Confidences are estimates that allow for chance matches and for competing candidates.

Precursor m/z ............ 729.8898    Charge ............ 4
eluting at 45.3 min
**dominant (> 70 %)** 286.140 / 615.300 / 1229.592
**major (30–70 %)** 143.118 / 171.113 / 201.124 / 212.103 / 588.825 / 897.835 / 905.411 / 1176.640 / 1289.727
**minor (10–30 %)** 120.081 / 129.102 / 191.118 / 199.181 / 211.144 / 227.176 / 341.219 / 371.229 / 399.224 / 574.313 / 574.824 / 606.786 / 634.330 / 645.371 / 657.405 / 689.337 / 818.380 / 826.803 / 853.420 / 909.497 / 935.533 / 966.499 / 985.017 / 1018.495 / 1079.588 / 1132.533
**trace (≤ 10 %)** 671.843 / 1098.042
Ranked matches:
* GLDIPLLPHVINYEIPNISEDYVHR [firm]
PTMs: none | Calculated mass: 2915.5181 Da | Mass error: +4.1 ppm | Bond coverage: 12 of 24 | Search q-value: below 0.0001 | Protein match: DEAD-box ATP-dependent RNA helicase RhpA (Celly_0063, F0RFF6) | Protein's organism: Cellulophaga lytica | Order not shown by the fragments: G1-L2, P5-L7, P8-E14, Y22-R25
Marked peaks: a2 at 143.118, b2 at 171.113, int LL-CO at 199.181, int IS at 201.124, int IP at 211.144, int PN at 212.103, int LL at 227.176, b3 at 286.140, a4 at 371.229, b4 at 399.224, y4 at 574.313, y10-NH3++ at 606.786, y10++ at 615.300, int PLLPHV at 657.405, y11++ at 671.843, y5 at 689.337, y6 at 818.380, y7 at 905.411, y8 at 1018.495, y18++ at 1098.042, y9 at 1132.533, y10 at 1229.592

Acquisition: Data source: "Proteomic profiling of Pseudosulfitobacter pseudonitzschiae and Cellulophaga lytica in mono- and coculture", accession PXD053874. Species in the dataset: Cellulophaga lytica and Pseudosulfitobacter pseudonitzschiae. Sample details: material: cells from agar colonies; medium: RMAR agar (1.2% agar). Digestion of the proteins employed trypsin. Acquisition: HCD on Orbitrap Exploris 480.